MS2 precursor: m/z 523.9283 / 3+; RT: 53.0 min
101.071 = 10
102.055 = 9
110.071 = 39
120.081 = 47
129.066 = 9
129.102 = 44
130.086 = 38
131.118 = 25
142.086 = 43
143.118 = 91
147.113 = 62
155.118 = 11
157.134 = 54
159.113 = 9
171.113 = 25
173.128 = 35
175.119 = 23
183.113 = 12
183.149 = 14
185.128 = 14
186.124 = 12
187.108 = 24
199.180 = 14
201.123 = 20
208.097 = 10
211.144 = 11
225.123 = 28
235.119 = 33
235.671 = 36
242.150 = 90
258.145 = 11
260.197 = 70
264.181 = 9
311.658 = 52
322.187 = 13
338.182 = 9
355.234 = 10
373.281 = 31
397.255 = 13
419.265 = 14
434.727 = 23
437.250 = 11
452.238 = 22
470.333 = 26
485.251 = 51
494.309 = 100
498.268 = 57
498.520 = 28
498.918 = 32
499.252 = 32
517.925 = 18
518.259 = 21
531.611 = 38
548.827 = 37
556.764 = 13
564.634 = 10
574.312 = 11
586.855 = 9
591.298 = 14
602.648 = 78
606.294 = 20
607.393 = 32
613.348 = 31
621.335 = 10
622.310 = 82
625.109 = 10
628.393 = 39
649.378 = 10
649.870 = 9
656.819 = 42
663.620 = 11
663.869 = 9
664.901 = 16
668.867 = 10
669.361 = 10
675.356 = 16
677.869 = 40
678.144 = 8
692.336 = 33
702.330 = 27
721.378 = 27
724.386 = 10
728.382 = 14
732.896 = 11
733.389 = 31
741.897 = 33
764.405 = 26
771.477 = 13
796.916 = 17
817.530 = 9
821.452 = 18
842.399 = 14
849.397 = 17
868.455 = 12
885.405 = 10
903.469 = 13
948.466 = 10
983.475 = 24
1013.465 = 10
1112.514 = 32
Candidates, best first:
  K(cm)ATVEDFVHYFR (favoured)
Neutral mass: 1568.763 Da
Fragment annotation: y4 (622.310), y4²⁺ (311.658), y3 (485.251), immonium F (120.081), y10²⁺ (656.819), immonium H (110.071), y11²⁺ (692.336), y8 (1112.514), b6 (702.330), y5 (721.378), y7 (983.475), y1 (175.119), y6²⁺ (434.727), prec-H2O³⁺+i (518.259), y9²⁺ (606.294), prec-H2O³⁺ (517.925), b7 (849.397), y2 (322.187), y8²⁺ (556.764), y6 (868.455), b2 (258.145), b8 (948.466), a1 (159.113), immonium E (102.055)

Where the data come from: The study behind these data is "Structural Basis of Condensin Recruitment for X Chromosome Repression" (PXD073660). The biological source of the sample is Caenorhabditis elegans. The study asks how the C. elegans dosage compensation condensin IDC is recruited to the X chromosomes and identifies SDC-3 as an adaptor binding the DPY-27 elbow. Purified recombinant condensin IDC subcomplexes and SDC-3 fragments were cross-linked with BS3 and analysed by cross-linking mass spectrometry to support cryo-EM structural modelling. Recorded for this sample: treatment: BS3 cross-linking; dose: 0.5 mM BS3; extract: in-gel trypsin digest of cross-linked bands. Proteolytic enzyme: trypsin. Analysis was carried out on Orbitrap Ascend.